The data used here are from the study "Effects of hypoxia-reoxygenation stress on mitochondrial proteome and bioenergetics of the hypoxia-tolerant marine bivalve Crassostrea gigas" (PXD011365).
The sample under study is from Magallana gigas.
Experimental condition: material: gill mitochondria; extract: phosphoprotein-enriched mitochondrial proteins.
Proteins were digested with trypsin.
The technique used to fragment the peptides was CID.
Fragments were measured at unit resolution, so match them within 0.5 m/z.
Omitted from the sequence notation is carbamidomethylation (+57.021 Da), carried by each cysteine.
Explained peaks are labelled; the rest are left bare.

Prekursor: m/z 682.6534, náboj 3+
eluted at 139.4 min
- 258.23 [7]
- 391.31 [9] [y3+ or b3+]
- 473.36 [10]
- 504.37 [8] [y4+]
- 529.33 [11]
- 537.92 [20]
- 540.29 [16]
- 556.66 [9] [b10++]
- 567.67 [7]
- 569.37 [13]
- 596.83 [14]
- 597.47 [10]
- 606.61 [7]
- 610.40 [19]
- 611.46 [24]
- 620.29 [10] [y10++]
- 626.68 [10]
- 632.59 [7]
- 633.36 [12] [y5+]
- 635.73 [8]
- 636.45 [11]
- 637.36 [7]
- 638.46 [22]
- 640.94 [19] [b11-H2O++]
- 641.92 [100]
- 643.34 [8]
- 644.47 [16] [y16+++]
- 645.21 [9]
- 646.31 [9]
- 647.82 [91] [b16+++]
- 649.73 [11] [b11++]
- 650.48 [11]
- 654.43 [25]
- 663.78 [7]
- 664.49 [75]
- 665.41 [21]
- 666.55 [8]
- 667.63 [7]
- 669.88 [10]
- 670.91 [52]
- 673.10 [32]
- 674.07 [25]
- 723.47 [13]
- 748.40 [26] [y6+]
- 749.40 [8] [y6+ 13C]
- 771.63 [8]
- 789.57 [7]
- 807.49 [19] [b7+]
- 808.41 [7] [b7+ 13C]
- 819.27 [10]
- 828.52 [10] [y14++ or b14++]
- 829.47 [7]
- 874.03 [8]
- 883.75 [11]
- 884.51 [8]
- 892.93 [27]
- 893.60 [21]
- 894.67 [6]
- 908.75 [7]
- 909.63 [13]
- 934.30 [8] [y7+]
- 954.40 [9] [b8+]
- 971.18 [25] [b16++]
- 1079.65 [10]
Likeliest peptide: DFKSESIFGTWDELERS
How sure: 99%
Could also be: none close
Modifications: none
Formula: C91H132N22O32
Precursor error: +0.3 ppm
Observed mass: 2044.938 Da
Order taken from the database: F2-I7, G9-T10, L14-R16